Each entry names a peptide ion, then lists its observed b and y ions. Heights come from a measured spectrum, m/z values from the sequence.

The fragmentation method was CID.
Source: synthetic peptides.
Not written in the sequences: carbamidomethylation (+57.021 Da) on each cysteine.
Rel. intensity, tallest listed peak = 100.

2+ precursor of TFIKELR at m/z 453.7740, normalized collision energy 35
[175.119,6] [y1]  [249.123,52] [b2]
[273.174,2] [y4^2]  [288.203,74] [y2]
[329.716,31] [y5^2]  [362.207,8] [b3]
[403.250,19] [y6^2]  [417.246,32] [y3]
[490.302,7] [b4]  [545.341,65] [y4]
[619.345,39] [b5]  [658.425,100] [y5]
[732.429,3] [b6]

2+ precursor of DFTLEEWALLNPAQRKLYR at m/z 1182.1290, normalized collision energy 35
[451.266,1] [y3]  [579.361,3] [y4]
[686.415,1] [y11^2]  [721.933,1] [y12^2]
[735.462,1] [y5]  [879.494,19] [y14^2]
[921.399,2] [b7]  [944.015,2] [y15^2]
[992.436,5] [b8]  [1000.557,2] [y16^2]
[1013.541,3] [b17^2]  [1031.611,5] [y8]
[1051.081,1] [y17^2]  [1095.073,3] [b18^2]
[1105.520,4] [b9]  [1124.615,100] [y18^2]
[1145.654,3] [y9]  [1218.604,1] [b10]
[1258.738,1] [y10]  [1442.859,1] [y12]
[1784.897,1] [b15]

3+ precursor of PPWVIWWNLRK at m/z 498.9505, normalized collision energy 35
[195.113,1] [b2]  [265.674,2] [y4^2]
[303.214,3] [y2]  [358.714,9] [y5^2]
[381.192,2] [b3]  [416.298,10] [y3]
[451.753,11] [y6^2]  [480.261,16] [b4]
[508.295,3] [y7^2]  [530.341,33] [y4]
[557.830,4] [y8^2]  [593.345,29] [b5]
[650.869,29] [y9^2]  [674.869,15] [b10^2]
[699.396,100] [y10^2]  [716.420,19] [y5]
[779.424,19] [b6]  [902.500,6] [y6]
[965.503,1] [b7]  [1015.584,2] [y7]

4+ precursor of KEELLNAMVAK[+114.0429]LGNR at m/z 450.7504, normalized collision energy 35
[173.595,2] [y3^2]  [175.119,5] [y1]
[230.137,4] [y4^2]  [234.473,2] [y5^3]
[258.145,2] [b2]  [289.162,4] [y2]
[291.175,5] [y7^3]  [307.181,18] [b5^2]
[334.855,15] [y8^3]  [346.183,43] [y3]
[351.206,17] [y5^2]  [358.534,14] [y9^3]
[364.203,15] [b6^2]  [387.187,50] [b3]
[396.549,50] [y10^3]  [399.721,26] [b7^2]
[434.243,20] [y11^3]  [436.259,72] [y7^2]
[459.267,12] [y4]  [465.242,11] [b8^2]
[471.938,3] [y12^3]  [485.606,32] [b12^3]
[500.271,100] [b4]  [501.779,62] [y8^2]
[504.613,10] [b13^3]  [514.776,20] [b9^2]
[537.298,41] [y9^2]  [542.628,3] [b14^3]
[550.294,55] [b10^2]  [557.966,5] [y14^3]
[594.319,88] [y10^2]  [613.356,20] [b5]
[650.861,1] [y11^2]  [671.363,20] [b11^2]
[701.405,3] [y5]  [727.398,10] [b6]
[727.905,6] [b12^2]  [771.925,3] [y13^2]
[772.442,3] [y6]  [798.436,9] [b7]
[813.438,1] [b14^2]

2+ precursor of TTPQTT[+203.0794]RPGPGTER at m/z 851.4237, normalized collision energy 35
[559.283,4] [y5]  [713.358,12] [y7]
[750.376,100] [y12^2]  [833.389,10] [b6]
[989.490,3] [b7]  [1143.564,4] [b9]
[1297.638,1] [b11]  [1398.686,1] [b12]
[1499.745,4] [y12]  [1527.729,19] [b13]

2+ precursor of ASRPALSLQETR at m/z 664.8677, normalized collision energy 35
[276.167,40] [y2]  [298.679,2] [b6^2]
[315.178,22] [b3]  [405.209,1] [y3]
[462.767,2] [b9^2]  [483.267,2] [b5]
[507.783,7] [y9^2]  [527.288,2] [b10^2]
[533.268,4] [y4]  [577.812,11] [b11^2]
[585.833,5] [y10^2]  [596.352,8] [b6]
[629.349,3] [y11^2]  [646.352,10] [y5]
[683.383,5] [b7]  [733.384,16] [y6]
[796.468,9] [b8]  [846.468,11] [y7]
[917.505,5] [y8]  [924.526,13] [b9]
[1014.558,100] [y9]  [1053.569,80] [b10]
[1154.616,9] [b11]

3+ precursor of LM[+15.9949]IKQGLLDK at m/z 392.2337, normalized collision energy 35
[147.113,2] [y1]  [188.116,3] [y3^2]
[244.658,17] [y4^2]  [251.657,1] [b4^2]
[261.127,6] [b2]  [262.140,9] [y2]
[273.168,8] [y5^2]  [315.686,79] [b5^2]
[337.198,10] [y6^2]  [344.197,16] [b6^2]
[374.211,15] [b3]  [375.224,54] [y3]
[401.245,6] [y7^2]  [457.787,8] [y8^2]
[488.308,12] [y4]  [502.306,33] [b4]
[514.794,2] [b9^2]  [531.305,7] [y9^2]
[545.329,100] [y5]  [630.364,5] [b5]
[673.388,3] [y6]  [687.386,13] [b6]
[800.470,2] [b7]

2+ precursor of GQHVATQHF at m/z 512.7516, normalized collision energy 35
[166.086,2] [y1]  [186.087,3] [b2]
[303.145,15] [y2]  [323.146,22] [b3]
[420.212,100] [y7^2]  [422.215,31] [b4]
[430.212,41] [b8^2]  [431.204,19] [y3]
[484.241,2] [y8^2]  [493.252,15] [b5]
[532.251,14] [y4]  [594.299,4] [b6]
[603.289,48] [y5]  [702.357,29] [y6]
[722.358,9] [b7]  [839.416,14] [y7]
[859.417,2] [b8]

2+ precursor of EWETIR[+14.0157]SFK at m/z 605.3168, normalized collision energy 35
[276.169,4] [y4^2]  [294.181,19] [y2]
[316.129,11] [b2]  [381.213,20] [y3]
[383.235,71] [y6^2]  [415.214,2] [b6^2]
[445.172,9] [b3]  [447.756,37] [y7^2]
[458.730,10] [b7^2]  [532.264,19] [b8^2]
[540.795,100] [y8^2]  [546.219,9] [b4]
[551.330,49] [y4]  [659.304,4] [b5]
[664.414,34] [y5]  [765.462,95] [y6]
[829.420,20] [b6]  [894.504,99] [y7]
[916.452,53] [b7]  [1063.521,59] [b8]

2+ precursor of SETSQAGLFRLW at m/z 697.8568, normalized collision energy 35
[205.097,12] [y1]  [217.082,4] [b2]
[318.181,54] [y2]  [405.162,4] [b4]
[474.282,90] [y3]  [495.780,3] [y8^2]
[533.220,11] [b5]  [539.296,43] [y9^2]
[589.819,45] [y10^2]  [595.812,70] [b11^2]
[604.257,33] [b6]  [621.351,98] [y4]
[654.341,2] [y11^2]  [661.279,7] [b7]
[734.435,20] [y5]  [774.363,30] [b8]
[791.456,100] [y6]  [862.493,61] [y7]
[921.431,30] [b9]  [990.552,13] [y8]
[1077.584,97] [y9]  [1178.632,8] [y10]
[1190.616,58] [b11]

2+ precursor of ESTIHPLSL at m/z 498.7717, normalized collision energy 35
[217.082,5] [b2]  [219.134,100] [y2]
[318.130,2] [b3]  [390.734,10] [y7^2]
[429.271,75] [y4]  [431.214,2] [b4]
[433.224,31] [b8^2]  [566.330,56] [y5]
[568.273,19] [b5]  [679.414,8] [y6]
[778.409,14] [b7]  [780.461,15] [y7]
[865.441,12] [b8]

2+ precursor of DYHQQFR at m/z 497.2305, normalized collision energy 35
[175.119,3] [y1]  [322.187,7] [y2]
[358.185,100] [y5^2]  [416.156,16] [b3]
[439.717,60] [y6^2]  [450.246,14] [y3]
[544.215,6] [b4]  [578.305,42] [y4]
[672.274,4] [b5]  [715.363,11] [y5]
[819.342,3] [b6]